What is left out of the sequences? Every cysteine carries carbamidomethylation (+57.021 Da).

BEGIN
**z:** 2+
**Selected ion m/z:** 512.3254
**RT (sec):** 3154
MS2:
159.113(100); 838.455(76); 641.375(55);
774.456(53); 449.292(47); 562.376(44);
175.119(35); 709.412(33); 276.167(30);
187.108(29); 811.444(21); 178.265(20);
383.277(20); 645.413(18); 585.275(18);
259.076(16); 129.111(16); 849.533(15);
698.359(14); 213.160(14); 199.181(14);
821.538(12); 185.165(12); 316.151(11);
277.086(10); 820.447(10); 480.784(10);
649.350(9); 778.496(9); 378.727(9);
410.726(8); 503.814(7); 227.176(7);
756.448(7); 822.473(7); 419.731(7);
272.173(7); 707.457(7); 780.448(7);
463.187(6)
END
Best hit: LLRPGGLAAR, 99%
Chemical formula: C45H82N16O11
Precursor error: +1.3 ppm
Explained intensity: 22%
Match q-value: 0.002
Source protein: Threonylcarbamoyl-AMP synthase (RHE_CH00899, Q2KBS6)
Taxon: Rhizobium etli
Order taken from the database: P4-L7
Peak labels:
175.119 → y(1)+
641.375 → y(7)+
227.176 → b(2)+
383.277 → b(3)+
707.457 → b(7)+
778.496 → b(8)+
849.533 → b(9)+
780.448 → y(8)-NH3+
199.181 → a(2)+
821.538 → a(9)+
503.814 → p-NH3++

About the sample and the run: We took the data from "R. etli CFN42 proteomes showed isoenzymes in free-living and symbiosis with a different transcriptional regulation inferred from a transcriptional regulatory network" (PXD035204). Source species: Rhizobium etli CFN 42. Peptides were generated by digestion with trypsin. Mass spectrometer LTQ, fragmentation HCD.